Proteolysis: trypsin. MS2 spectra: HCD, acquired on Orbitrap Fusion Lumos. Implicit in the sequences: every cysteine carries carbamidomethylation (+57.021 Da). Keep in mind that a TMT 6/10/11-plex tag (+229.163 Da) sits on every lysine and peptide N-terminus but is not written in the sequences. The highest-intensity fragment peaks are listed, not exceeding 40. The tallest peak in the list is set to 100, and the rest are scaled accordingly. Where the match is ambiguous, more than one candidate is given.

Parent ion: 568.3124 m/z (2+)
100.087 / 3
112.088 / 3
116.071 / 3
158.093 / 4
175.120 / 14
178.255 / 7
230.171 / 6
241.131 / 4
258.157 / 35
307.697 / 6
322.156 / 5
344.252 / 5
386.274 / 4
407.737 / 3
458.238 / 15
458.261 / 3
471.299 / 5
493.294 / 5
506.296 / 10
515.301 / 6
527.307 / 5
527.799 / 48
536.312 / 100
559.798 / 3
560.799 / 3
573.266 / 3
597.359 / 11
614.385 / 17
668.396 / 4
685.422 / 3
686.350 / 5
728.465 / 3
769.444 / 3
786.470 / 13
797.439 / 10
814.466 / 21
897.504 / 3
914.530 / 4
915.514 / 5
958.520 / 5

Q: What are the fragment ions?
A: y1 at 175.120, y2 at 322.156, b1 at 386.274, b3 at 614.385, b4 at 685.422, b5 at 814.466, b5²⁺ at 407.737, y1-NH3 at 158.093, y2-CH4SO at 258.157, y4-CH4SO at 458.238, y5-CH4SO at 573.266, y6-CH4SO at 686.350, b3-NH3 at 597.359, b4-NH3 at 668.396, b5-NH3 at 797.439, b6-CH4SO at 897.504, a5 at 786.470, precursor-CH4SO²⁺ at 536.312, precursor-NH3²⁺ at 559.798, immonium R-NH3 at 112.088, cleaved tag at 230.171

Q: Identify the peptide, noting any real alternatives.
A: RLDAEM[Oxidation]R
Posterior probability: 99%

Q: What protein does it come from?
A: Uncharacterized protein (Dhaf_2465, B8FU79), residues 109 to 115.

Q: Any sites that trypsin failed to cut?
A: Yes; the enzyme missed 1, after R1.

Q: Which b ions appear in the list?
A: b1, b3, b4 and b5.